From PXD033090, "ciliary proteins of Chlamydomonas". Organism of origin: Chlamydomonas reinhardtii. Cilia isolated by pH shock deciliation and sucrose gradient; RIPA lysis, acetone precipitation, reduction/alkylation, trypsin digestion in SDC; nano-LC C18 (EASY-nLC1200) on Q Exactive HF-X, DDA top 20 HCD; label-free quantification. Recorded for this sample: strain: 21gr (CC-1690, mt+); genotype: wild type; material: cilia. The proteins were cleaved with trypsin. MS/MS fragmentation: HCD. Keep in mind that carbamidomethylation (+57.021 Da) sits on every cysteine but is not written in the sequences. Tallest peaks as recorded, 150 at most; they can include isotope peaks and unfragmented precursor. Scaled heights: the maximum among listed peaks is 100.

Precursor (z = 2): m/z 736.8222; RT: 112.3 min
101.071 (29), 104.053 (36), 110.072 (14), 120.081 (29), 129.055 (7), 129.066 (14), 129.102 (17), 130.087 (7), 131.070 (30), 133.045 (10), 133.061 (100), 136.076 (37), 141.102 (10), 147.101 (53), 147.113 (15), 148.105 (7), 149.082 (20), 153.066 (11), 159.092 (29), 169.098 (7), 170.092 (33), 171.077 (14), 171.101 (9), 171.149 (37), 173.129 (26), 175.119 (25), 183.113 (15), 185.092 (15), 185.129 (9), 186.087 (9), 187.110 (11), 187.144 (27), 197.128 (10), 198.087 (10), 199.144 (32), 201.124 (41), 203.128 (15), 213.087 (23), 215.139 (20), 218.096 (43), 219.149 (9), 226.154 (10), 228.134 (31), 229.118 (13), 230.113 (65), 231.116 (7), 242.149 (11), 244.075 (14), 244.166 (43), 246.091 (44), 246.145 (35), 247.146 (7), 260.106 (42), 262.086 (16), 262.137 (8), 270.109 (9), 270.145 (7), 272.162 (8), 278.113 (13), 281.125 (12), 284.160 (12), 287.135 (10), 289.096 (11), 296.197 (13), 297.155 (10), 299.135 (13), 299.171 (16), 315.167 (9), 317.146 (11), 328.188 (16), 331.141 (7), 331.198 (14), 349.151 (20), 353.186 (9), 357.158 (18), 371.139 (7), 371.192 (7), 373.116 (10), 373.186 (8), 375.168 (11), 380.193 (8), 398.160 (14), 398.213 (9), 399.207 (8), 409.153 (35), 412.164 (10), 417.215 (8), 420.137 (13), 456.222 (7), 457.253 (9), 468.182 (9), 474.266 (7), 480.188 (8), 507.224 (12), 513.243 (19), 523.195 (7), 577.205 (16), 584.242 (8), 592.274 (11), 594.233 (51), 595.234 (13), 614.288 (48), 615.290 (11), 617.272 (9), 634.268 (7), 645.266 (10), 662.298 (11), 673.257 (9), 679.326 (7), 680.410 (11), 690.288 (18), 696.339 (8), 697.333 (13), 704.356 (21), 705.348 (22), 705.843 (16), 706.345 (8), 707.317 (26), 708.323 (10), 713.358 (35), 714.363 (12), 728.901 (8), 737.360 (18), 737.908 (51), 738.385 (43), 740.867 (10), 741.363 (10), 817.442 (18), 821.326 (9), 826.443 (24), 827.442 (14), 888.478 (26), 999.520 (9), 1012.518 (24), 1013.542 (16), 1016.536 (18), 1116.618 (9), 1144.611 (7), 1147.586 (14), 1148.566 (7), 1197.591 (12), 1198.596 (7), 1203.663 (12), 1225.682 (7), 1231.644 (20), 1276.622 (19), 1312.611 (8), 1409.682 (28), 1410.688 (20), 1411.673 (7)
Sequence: NMYNAIMQCTLN
Chance of being right: 0.99
Close rivals: none in contention
Molecular formula: C60H97N17O20S3 | Calculated monoisotopic mass: 1471.6258 Da | Precursor error: +2.8 ppm | Cleavages seen: 8 of 11 | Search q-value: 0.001 | Species: Chlamydomonas reinhardtii | Precursor neutral mass: 1471.630 Da
Fragment assignments:
| m/z | ion |
|---|---|
| 101.071 | Imm-Q |
| 104.053 | Imm-M |
| 133.061 | y(1) |
| 136.076 | Imm-Y |
| 218.096 | a(2) |
| 228.134 | y(2)-18 |
| 229.118 | y(2)-17 |
| 246.091 | b(2) |
| 246.145 | y(2) |
| 247.146 | y(2) M+1 |
| 299.171 | internal NAI |
| 349.151 | internal YNA |
| 357.158 | internal CTL-18 |
| 375.168 | internal CTL |
| 409.153 | b(3) |
| 420.137 | internal MQC |
| 480.188 | internal MYNA |
| 507.224 | y(4) |
| 523.195 | b(4) |
| 577.205 | b(5)-17 |
| 594.233 | b(5) |
| 595.234 | b(5) M+1 |
| 617.272 | y(5)-18 |
| 679.326 | a(6) |
| 690.288 | b(6)-17 |
| 707.317 | b(6) |
| 708.323 | b(6) M+1 |
| 821.326 | b(7)-17 |